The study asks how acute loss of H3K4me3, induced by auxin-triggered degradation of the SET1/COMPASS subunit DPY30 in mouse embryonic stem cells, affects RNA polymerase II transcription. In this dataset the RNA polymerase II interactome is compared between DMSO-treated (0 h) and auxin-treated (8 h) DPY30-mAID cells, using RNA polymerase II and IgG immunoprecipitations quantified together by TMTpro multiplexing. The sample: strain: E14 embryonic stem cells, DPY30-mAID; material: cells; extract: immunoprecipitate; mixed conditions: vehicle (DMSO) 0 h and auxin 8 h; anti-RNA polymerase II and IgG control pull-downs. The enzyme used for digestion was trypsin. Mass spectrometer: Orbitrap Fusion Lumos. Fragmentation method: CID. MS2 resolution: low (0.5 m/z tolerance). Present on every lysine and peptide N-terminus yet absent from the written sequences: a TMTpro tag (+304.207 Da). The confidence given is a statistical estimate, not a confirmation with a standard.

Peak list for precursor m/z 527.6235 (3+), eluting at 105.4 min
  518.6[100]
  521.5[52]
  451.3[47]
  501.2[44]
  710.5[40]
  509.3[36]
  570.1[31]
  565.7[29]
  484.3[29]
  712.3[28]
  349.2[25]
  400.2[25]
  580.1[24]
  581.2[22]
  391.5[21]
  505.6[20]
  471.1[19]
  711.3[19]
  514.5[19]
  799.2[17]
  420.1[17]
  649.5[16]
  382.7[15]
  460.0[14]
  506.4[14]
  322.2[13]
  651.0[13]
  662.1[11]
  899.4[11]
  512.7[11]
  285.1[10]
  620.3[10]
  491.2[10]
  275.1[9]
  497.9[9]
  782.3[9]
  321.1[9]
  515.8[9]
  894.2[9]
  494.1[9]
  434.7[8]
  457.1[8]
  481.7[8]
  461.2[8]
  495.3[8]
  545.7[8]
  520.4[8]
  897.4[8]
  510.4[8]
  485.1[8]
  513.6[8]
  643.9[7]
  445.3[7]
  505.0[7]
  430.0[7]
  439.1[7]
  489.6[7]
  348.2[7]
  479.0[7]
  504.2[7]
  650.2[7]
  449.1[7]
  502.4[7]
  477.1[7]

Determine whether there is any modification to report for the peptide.
Yes. What should be reported: oxidation on W5.

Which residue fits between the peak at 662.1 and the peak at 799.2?
The gap is 137.1, which matches histidine (H), residue mass 137.1.

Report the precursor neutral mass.
From (m/z − 1.00728) × 3 we get 1579.849 Da.

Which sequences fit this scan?
DLEHW[Oxidation]EK 0.90

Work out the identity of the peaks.
mz,ion
521.5,precursor-18^3
451.3,y1
501.2,b5^2
565.7,b6^2
400.2,b4^2
580.1,y2
799.2,b4
420.1,b1
460.0,y4^2
662.1,b3
782.3,y3